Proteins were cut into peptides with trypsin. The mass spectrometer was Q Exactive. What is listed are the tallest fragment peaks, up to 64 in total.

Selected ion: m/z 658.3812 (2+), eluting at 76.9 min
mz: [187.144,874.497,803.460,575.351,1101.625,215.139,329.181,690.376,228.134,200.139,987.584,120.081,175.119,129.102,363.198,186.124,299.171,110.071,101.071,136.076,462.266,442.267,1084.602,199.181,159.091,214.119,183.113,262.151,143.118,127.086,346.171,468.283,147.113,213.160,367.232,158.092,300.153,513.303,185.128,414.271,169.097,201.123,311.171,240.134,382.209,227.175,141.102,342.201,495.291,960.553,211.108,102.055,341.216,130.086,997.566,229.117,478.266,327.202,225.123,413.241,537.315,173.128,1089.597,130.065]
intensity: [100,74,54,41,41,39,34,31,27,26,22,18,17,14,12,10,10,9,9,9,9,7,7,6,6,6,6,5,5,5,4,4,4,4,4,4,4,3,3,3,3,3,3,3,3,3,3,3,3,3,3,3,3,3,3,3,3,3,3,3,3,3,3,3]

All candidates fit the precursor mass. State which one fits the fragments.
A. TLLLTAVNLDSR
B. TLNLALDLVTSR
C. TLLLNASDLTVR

TLNLALDLVTSR, listed as B.

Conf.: very high, 99%
Interpreted peaks: 158.092 -> y1-NH3 | 173.128 -> int(VT-CO) | 175.119 -> y1 | 183.113 -> int(VT-H2O) | 185.128 -> int(LA) | 187.144 -> a2 | 200.139 -> int(LN-CO) | 201.123 -> int(VT) | 213.160 -> int(LV) | 215.139 -> b2 | 228.134 -> int(LN) | 229.117 -> int(LD) | 262.151 -> y2 | 299.171 -> int(NLA) | 300.153 -> int(ALD) | 311.171 -> b3-H2O | 329.181 -> b3 | 341.216 -> int(LNL) | 342.201 -> int(LDL) | 346.171 -> y3-NH3 | 363.198 -> y3 | 413.241 -> int(LALD) | 414.271 -> a4 | 442.267 -> b4 | 462.266 -> y4 | 495.291 -> b5-H2O | 513.303 -> b5 | 575.351 -> y5 | 690.376 -> y6 | 803.460 -> y7 | 874.497 -> y8 | 987.584 -> y9 | 1084.602 -> y10-NH3 | 1101.625 -> y10